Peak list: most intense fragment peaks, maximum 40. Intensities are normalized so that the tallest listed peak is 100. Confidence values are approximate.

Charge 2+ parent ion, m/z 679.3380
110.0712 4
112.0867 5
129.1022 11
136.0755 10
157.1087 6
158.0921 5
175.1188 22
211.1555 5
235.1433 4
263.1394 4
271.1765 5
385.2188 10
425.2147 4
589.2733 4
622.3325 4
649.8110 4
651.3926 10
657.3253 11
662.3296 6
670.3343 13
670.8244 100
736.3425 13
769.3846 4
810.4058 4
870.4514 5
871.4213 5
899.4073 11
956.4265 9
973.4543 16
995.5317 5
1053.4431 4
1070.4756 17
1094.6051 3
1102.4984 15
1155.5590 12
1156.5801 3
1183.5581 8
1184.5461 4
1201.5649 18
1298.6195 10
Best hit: RVECTFYGNLR, probability 0.99
Theoretical neutral mass: 1356.6609 Da
Mass error: +0.4 ppm
Matched intensity: 76%
From protein: D-3-phosphoglycerate dehydrogenase (Amuc_0705, B2UQ07)
Position in protein: 343-353
Species: Akkermansia muciniphila
Precursor neutral mass: 1356.661 Da
Residues whose order the peaks leave open: none
Annotated peaks: 175.1188 y1 +R | 622.3325 y5 | 870.4514 y7 +TF | 973.4543 y8 +C | 1102.4984 y9 +E | 1201.5649 y10 +V | 385.2188 b3 +RVE | 589.2733 b5 +CT | 736.3425 b6 +F | 899.4073 b7 +Y | 956.4265 b8 +G | 1070.4756 b9 +N | 1183.5581 b10 +L | 157.1087 y1-18 | 158.0921 y1-17 | 271.1765 y2-17 | 1184.5461 y10-17 | 1053.4431 b9-17 | 1155.5590 a10 | 670.3343 parent-18(2+) | 670.8244 parent-17(2+) | 112.0867 imm R-17 | 136.0755 imm Y

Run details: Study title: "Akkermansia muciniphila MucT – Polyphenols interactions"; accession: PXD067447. The sample derives from Akkermansia muciniphila ATCC BAA-835. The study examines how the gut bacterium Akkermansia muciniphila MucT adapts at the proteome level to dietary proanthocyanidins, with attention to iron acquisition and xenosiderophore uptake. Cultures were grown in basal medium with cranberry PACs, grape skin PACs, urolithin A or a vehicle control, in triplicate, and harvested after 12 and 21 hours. Conditions of this sample: strain: MucT (ATCC BAA-835); material: cells; medium: basal medium; treatment: vehicle control; time: 21 h. enzyme=trypsin. MS instrument: Orbitrap Exploris 480 | fragmentation: HCD.